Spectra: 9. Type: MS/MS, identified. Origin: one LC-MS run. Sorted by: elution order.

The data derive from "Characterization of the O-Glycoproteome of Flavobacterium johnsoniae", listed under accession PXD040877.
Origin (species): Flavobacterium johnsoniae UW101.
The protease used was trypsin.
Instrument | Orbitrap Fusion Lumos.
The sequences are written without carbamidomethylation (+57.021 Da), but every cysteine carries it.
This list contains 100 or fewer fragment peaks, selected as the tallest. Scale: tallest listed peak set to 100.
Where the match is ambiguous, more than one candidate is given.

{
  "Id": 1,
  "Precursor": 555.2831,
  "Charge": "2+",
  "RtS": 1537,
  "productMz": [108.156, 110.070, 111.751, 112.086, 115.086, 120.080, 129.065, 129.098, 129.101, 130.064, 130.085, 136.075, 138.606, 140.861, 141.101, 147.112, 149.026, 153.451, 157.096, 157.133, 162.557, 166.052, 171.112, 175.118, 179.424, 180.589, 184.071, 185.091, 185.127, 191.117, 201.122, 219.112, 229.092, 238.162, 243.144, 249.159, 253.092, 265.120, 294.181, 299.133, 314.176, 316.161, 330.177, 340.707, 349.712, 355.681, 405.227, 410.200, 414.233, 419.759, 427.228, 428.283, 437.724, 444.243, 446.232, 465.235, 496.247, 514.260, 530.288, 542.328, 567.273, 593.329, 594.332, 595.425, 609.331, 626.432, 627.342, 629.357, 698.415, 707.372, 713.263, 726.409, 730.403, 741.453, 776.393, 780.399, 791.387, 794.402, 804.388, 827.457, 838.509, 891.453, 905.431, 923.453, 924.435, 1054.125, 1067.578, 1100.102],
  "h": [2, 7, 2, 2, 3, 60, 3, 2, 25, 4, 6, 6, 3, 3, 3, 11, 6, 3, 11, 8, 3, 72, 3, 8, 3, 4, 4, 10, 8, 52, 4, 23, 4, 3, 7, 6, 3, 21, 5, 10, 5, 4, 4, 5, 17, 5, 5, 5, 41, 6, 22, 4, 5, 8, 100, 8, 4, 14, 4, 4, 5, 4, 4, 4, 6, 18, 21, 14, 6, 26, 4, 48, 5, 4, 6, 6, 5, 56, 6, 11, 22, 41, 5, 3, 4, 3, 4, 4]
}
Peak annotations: 120.080 imm. F; 157.096 int PS-CO; 166.052 y1; 185.091 int PS; 191.117 a2; 201.122 y2-CH4SO; 219.112 b2; 243.144 int NK; 265.120 y2; 299.133 int PSN; 316.161 b3; 330.177 int SNK; 414.233 y8-CH4SO^2; 427.228 int PSNK; 428.283 int KSLV; 446.232 y8^2; 465.235 y4; 514.260 int PSNKS; 593.329 y5; 627.342 int PSNKSL; 707.372 y6; 730.403 y7-CH4SO; 776.393 y7-H2O; 794.402 y7; 827.457 y8-CH4SO; 891.453 y8
Ranking:
* FAPSNKSLVM[+15.9949]	firm
Theoretical neutral mass: 1108.5587 Da
Share of listed intensity explained: 61%
Bond coverage: 7 of 9
Order taken from the database: F1-A2, S7-L8

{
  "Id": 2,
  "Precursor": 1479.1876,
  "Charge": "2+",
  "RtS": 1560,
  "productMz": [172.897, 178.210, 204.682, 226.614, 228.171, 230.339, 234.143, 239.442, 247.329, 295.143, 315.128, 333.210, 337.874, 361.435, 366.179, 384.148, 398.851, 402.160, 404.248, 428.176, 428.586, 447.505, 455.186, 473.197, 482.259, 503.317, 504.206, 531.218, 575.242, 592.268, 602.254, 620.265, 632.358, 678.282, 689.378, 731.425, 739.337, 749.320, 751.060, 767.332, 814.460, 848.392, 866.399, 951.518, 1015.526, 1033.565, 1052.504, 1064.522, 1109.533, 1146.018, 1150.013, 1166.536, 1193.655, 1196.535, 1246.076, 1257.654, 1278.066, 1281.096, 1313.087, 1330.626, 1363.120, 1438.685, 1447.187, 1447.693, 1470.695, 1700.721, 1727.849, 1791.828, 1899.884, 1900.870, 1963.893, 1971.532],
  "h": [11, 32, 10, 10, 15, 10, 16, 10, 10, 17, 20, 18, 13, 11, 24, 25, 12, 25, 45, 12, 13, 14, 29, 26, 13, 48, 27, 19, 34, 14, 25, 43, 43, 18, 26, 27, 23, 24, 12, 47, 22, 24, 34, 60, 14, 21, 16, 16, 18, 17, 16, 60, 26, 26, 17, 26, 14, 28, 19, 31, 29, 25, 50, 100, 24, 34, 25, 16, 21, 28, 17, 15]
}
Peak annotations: 228.171 int VK; 234.143 y2; 295.143 int FF; 315.128 int GGEA; 333.210 y3; 366.179 int AFF; 384.148 b5-H2O; 402.160 b5; 404.248 y4; 455.186 b6-H2O; 473.197 b6; 503.317 y5; 592.268 a7; 602.254 b7-H2O; 620.265 b7; 632.358 y6; 731.425 y7; 739.337 a8; 749.320 b8-H2O; 767.332 b8; 814.460 y8-CH4SO; 848.392 b9-H2O; 866.399 b9; 951.518 y9-CH4SO; 1015.526 y9; 1166.536 b12; 1193.655 y11-CH4SO; 1257.654 y11; 1313.087 b26^2; 1447.187 prec-CH4SO^2; 1447.693 prec-CH4SO^2 13C; 1700.721 b18; 1727.849 y17-CH4SO; 1791.828 y17; 1899.884 y19-CH4SO; 1963.893 y19
Ranking:
* ASGGEAFFVKGDSSSASDNKHM[+15.9949]VEVAVSK	firm
Theoretical neutral mass: 2956.3873 Da
Share of listed intensity explained: 63%
Bond coverage: 15 of 28
Order taken from the database: A1-E5, G11-D12, S13-D18, N19-K20, H21-M22, S28-K29

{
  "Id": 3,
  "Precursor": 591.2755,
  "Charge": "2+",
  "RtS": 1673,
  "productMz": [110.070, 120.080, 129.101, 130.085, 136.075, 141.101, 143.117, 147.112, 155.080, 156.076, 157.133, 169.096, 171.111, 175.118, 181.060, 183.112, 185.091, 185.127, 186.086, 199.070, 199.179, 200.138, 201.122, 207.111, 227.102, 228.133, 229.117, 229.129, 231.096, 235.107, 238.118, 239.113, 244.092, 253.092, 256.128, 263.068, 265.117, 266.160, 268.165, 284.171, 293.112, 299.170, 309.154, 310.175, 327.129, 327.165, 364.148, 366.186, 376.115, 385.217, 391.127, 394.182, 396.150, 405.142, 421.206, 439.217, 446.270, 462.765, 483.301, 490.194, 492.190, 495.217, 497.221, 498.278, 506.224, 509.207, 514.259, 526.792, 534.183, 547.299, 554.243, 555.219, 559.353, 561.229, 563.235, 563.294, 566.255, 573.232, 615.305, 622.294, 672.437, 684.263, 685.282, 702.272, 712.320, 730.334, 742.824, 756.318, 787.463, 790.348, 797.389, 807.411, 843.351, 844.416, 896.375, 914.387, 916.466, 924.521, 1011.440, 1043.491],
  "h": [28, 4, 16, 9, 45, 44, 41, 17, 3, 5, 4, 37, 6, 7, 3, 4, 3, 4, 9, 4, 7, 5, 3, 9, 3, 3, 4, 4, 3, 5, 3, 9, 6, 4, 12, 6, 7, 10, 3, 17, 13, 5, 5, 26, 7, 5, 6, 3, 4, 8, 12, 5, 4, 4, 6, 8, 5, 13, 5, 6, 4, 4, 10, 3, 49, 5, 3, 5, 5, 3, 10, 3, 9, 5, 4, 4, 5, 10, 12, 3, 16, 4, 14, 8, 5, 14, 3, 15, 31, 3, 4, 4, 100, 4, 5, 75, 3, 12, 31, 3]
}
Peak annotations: 129.101 y1-H2O; 130.085 y1-NH3; 136.075 imm. Y; 141.101 int PA-CO; 143.117 a2; 147.112 y1; 169.096 int PA; 171.111 b2; 238.118 int PAS-H2O; 256.128 int PAS; 265.117 int EY-CO; 268.165 b3; 293.112 int EY; 310.175 y2; 327.165 int PASA; 376.115 int MDE; 405.142 int SAMD; 421.206 y3-H2O; 439.217 y3; 497.221 y9-H2O^2; 506.224 y9^2; 554.243 y4; 573.232 int PASAMD; 685.282 y5; 756.318 y6; 843.351 y7; 896.375 y8-H2O; 914.387 y8; 1011.440 y9
Ranking:
* GIPASAMDEYK	firm
Theoretical neutral mass: 1180.5434 Da
Share of listed intensity explained: 58%
Bond coverage: 9 of 10
Order taken from the database: G1-I2

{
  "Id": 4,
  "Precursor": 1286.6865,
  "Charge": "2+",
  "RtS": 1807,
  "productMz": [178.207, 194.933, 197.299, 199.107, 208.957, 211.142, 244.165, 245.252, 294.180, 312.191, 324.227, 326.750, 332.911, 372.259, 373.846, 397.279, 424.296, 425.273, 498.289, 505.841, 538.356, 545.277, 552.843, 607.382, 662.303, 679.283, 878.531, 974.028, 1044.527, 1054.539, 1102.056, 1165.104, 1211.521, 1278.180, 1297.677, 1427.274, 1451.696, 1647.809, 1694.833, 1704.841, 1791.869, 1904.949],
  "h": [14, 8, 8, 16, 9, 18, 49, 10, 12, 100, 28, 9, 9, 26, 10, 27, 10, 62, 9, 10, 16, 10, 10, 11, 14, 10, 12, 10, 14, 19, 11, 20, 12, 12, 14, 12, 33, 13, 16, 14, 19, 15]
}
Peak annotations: 199.107 b2; 211.142 int PL; 244.165 y2; 294.180 b3-H2O; 312.191 b3; 324.227 int PLI; 372.259 y3; 397.279 a4; 425.273 b4; 538.356 b5; 607.382 b6-H2O; 878.531 b9; 1044.527 b19^2; 1165.104 b21^2; 1278.180 prec-NH3^2
Ranking:
* TPLIISGPVPQGDRHEFNELKPK	good
Theoretical neutral mass: 2571.3809 Da
Share of listed intensity explained: 56%
Bond coverage: 8 of 22
Order taken from the database: T1-P2, S6-V9, P10-E19, P22-K23

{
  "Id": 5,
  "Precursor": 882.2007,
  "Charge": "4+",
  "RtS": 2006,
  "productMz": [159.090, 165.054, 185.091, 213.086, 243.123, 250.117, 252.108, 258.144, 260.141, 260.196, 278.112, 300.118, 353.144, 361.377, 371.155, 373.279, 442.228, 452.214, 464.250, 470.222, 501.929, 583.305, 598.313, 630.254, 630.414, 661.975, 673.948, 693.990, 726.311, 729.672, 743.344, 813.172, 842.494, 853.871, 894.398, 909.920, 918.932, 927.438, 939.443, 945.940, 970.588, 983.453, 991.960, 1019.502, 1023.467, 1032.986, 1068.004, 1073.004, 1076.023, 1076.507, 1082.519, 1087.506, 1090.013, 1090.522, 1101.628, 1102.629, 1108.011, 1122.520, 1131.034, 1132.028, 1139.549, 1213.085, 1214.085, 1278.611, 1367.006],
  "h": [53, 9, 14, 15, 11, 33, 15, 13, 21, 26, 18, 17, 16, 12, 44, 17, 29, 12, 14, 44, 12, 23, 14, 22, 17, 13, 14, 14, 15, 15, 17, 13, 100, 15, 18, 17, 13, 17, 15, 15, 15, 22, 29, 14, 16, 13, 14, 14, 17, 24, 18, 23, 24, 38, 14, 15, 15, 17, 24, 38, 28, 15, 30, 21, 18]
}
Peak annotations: 250.117 a2; 258.144 int SAV; 260.196 y2; 278.112 b2; 300.118 int PDS; 371.155 int PDSA; 373.279 y3; 470.222 int PDSAV; 583.305 int PDSAVL; 630.254 b5; 630.414 y6; 693.990 b17^3; 726.311 b6-NH3; 743.344 b6; 842.494 y8; 918.932 b15-NH3^2; 927.438 b15^2; 970.588 y9; 983.453 b16-NH3^2; 991.960 b16^2; 1090.013 b18^2; 1090.522 b18^2 13C; 1101.628 y10; 1102.629 y10 13C; 1131.034 b19-NH3^2; 1139.549 b19^2; 1213.085 b20^2; 1278.611 b21^2
Ranking:
* NYTNHIEELKNERPDEPVVFMKPDSAVLLK	good
Theoretical neutral mass: 3524.7974 Da
Share of listed intensity explained: 52%
Bond coverage: 14 of 29
Order taken from the database: N1-Y2, T3-H5, E7-D15, P23-D24, S25-V27, L29-K30

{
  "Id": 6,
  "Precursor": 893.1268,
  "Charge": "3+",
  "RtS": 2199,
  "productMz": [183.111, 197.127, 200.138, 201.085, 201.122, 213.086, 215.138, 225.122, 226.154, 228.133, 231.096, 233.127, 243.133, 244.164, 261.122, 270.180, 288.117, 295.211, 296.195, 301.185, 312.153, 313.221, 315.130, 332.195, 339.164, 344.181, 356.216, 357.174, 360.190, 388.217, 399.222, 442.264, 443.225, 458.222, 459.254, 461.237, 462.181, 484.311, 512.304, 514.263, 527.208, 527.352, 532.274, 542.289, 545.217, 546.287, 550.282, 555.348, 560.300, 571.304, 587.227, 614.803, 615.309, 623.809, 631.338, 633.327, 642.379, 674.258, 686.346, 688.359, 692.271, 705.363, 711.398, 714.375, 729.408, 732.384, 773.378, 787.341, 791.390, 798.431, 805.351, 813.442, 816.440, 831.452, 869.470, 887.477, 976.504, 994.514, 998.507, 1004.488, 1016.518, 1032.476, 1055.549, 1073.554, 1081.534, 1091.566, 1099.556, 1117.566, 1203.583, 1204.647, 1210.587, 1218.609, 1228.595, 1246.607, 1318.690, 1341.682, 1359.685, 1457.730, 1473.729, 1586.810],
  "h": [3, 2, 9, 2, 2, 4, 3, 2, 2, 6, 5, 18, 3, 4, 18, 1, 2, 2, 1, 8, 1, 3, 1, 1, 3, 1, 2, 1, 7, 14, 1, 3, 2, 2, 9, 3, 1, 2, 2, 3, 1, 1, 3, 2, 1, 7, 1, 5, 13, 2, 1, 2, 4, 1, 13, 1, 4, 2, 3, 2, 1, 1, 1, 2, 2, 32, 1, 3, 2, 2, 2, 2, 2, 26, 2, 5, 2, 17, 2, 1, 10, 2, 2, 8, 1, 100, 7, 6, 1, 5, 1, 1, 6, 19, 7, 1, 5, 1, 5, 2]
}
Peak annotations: 183.111 b2-NH3; 200.138 b2; 201.085 int AE; 201.122 int LS; 213.086 int ET-H2O; 215.138 int IE-CO; 225.122 int IE-H2O; 226.154 y2-H2O; 228.133 int IN; 231.096 int ET; 233.127 int PY-CO; 243.133 int IE; 244.164 y2; 261.122 int PY; 288.117 int SAE; 295.211 b3-H2O; 296.195 b3-NH3; 301.185 y3; 313.221 b3; 339.164 int EIN-H2O; 344.181 int TEI; 356.216 int IEL; 357.174 int EIN; 360.190 int PYV; 388.217 y4; 442.264 b4; 458.222 int TEIN; 459.254 y5; 461.237 int PYVT; 484.311 int KIEL; 527.352 a5; 532.274 int PYVTA; 542.289 y6-H2O; 546.287 y11^2; 550.282 b11-H2O^2; 555.348 b5; 560.300 y6; 614.803 b12-H2O^2; 623.809 b12^2; 631.338 y7; 642.379 b6; 711.398 b7-H2O; 714.375 y8-H2O; 729.408 b7; 732.384 y8; 798.431 b8-H2O; 813.442 y9-H2O; 816.440 b8; 831.452 y9; 869.470 b9-H2O; 887.477 b9; 976.504 y10-H2O; 994.514 y10; 998.507 b10-H2O; 1016.518 b10; 1073.554 y11-H2O; 1091.566 y11; 1099.556 b11-H2O; 1117.566 b11; 1204.647 y12; 1218.609 a12; 1228.595 b12-H2O; 1246.607 b12; 1318.690 y13; 1341.682 b13-H2O; 1359.685 b13; 1473.729 b14; 1586.810 b15
Ranking:
* AKIELSSSAETEINLPYVTATASGPK	firm
Theoretical neutral mass: 2676.3858 Da
Share of listed intensity explained: 90%
Bond coverage: 23 of 25
Order taken from the database: A1-K2, P25-K26

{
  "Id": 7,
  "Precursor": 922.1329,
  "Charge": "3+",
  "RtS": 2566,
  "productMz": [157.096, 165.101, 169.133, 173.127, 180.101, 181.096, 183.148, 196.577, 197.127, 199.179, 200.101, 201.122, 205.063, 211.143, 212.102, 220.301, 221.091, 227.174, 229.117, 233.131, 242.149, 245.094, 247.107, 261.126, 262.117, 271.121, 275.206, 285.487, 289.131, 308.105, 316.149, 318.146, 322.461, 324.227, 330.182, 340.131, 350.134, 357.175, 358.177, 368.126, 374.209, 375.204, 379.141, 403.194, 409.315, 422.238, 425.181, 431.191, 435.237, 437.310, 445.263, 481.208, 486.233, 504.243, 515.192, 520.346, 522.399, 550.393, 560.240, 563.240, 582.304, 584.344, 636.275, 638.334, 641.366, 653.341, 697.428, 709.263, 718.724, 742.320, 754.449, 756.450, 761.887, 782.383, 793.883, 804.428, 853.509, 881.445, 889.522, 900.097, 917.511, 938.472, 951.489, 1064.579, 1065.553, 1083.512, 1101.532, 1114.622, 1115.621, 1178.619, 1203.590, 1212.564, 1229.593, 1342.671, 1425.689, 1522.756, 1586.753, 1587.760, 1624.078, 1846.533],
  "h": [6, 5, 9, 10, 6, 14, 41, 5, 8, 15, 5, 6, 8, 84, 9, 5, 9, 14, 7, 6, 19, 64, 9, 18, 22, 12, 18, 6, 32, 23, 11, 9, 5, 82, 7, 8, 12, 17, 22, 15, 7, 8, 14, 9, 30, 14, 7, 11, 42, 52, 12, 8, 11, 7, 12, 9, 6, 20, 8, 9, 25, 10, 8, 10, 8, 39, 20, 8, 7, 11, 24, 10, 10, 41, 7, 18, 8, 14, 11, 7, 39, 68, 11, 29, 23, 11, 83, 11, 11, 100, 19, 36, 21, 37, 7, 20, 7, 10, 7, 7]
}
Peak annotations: 157.096 int GV; 183.148 a2; 199.179 int LI-CO; 201.122 int VE-CO; 205.063 int M[+15.9949]G; 211.143 b2; 212.102 int NP; 221.091 int GY; 227.174 int LI; 229.117 int VE; 233.131 int IM[+15.9949]-CO; 242.149 int LQ; 245.094 int PM[+15.9949]; 261.126 int IM[+15.9949]; 262.117 int FN; 275.206 y2; 289.131 int CK; 308.105 int FC; 318.146 int IM[+15.9949]G; 324.227 b3; 357.175 int GVEA; 358.177 int PM[+15.9949]L; 368.126 int M[+15.9949]GY; 374.209 int IIM[+15.9949]; 379.141 int AFC; 409.315 a4; 425.181 int YFN; 435.237 y3; 437.310 b4; 481.208 int IM[+15.9949]GY; 486.233 int PM[+15.9949]LQ; 515.192 int M[+15.9949]GYF; 522.399 a5; 550.393 b5; 582.304 y4; 584.344 int PLIIM[+15.9949]; 641.366 int PLIIM[+15.9949]G; 653.341 y5; 697.428 b6; 754.449 b7; 761.887 y13-CH4SO^2; 782.383 y6; 793.883 y13^2; 853.509 b8-CH4SO; 881.445 y7; 889.522 a8; 917.511 b8; 938.472 y8; 1064.579 b9; 1101.532 y9; 1114.622 b10-CH4SO; 1115.621 b10-CH4SO 13C; 1178.619 b10; 1212.564 y10-NH3; 1229.593 y10; 1342.671 y11; 1522.756 y13-CH4SO; 1586.753 y13; 1587.760 y13 13C
Ranking:
* IPLIIM[+15.9949]GYFNPM[+15.9949]LQYGVEAFCKK	good
Theoretical neutral mass: 2763.3838 Da
Share of listed intensity explained: 79%
Bond coverage: 19 of 22
Order taken from the database: I1-P2, P11-M12

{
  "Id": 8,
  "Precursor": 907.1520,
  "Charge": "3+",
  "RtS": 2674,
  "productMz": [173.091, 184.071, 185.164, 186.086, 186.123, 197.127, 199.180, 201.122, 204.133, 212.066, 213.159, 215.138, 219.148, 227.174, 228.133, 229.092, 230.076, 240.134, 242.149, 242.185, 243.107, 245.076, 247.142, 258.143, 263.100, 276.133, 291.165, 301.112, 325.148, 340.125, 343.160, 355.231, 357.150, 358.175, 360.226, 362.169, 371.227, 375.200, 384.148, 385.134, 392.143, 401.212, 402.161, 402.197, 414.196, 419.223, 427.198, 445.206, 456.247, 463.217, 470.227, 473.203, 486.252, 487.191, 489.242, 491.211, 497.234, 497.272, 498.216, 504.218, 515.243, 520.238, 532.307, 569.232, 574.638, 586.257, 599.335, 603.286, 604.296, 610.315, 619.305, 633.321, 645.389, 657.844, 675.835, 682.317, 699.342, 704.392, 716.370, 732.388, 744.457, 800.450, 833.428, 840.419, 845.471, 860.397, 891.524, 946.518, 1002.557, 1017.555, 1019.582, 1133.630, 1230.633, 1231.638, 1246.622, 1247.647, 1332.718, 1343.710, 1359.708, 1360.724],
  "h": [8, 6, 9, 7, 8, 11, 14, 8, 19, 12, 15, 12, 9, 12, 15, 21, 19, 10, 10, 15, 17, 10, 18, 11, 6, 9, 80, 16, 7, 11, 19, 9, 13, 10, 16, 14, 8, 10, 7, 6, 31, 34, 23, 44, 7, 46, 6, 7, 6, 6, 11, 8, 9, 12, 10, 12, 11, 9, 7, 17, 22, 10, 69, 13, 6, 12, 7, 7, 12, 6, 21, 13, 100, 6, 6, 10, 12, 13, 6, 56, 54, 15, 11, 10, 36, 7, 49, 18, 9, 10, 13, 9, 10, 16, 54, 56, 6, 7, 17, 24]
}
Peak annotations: 173.091 int TA; 185.164 int VL-CO; 186.086 int AN; 186.123 y2-H2O; 197.127 int LT-H2O; 199.180 int LI-CO; 204.133 y2; 213.159 int VL; 215.138 int LT; 219.148 int FV-CO; 227.174 int LI; 228.133 int IN; 229.092 int NN; 230.076 int ND; 242.149 int LQ; 242.185 b2; 243.107 int NQ; 245.076 int ED; 247.142 int FV; 258.143 y5-NH3^2; 263.100 int DF; 276.133 int QF; 291.165 y3; 301.112 int AND; 343.160 int NDL; 355.231 int LLQ; 357.150 int NNQ; 360.226 int FVL; 362.169 int DFV; 371.227 b3; 375.200 int QFV; 392.143 int EDF; 401.212 y4-H2O; 402.161 int TAND; 402.197 y4-NH3; 414.196 int ANDL; 419.223 y4; 486.252 b4; 489.242 int NQFV; 491.211 int EDFV; 504.218 int NNQF; 520.238 int KEDF; 532.307 y5; 633.321 b5; 645.389 y6; 704.392 a6; 732.388 b6; 744.457 y7; 845.471 b7; 891.524 y8; 946.518 b8; 1002.557 y9-NH3; 1017.555 b9; 1019.582 y9; 1133.630 y10; 1230.633 y11-NH3; 1246.622 b11; 1359.708 b12
Ranking:
* IKEDFVLTANDLINNQFVLLQSGK	firm
Theoretical neutral mass: 2718.4592 Da
Share of listed intensity explained: 73%
Bond coverage: 19 of 23
Order taken from the database: I1-K2, N10-D11, I13-N14, G23-K24

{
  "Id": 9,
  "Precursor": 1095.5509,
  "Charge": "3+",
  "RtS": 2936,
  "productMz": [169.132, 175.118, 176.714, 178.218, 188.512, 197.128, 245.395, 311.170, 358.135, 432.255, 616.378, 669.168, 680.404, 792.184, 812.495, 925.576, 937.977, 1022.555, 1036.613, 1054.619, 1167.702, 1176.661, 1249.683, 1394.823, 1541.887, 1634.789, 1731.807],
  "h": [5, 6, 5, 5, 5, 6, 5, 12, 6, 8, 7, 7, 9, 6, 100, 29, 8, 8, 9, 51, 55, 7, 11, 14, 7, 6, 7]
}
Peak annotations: 169.132 int PV-CO; 175.118 y1; 197.128 int PV; 358.135 int DQN; 432.255 y4; 616.378 y6; 812.495 y8; 925.576 y9; 1036.613 y10-H2O; 1054.619 y10; 1167.702 y11; 1394.823 y13; 1541.887 y14
Ranking:
* TTDQNYEVM[+15.9949]QKM[+15.9949]ELFNLLELPVLAGISR	good
Theoretical neutral mass: 3283.6469 Da
Share of listed intensity explained: 75%
Bond coverage: 9 of 27
Order taken from the database: T1-L14, N16-L17, P21-V22, L23-A24, G25-S27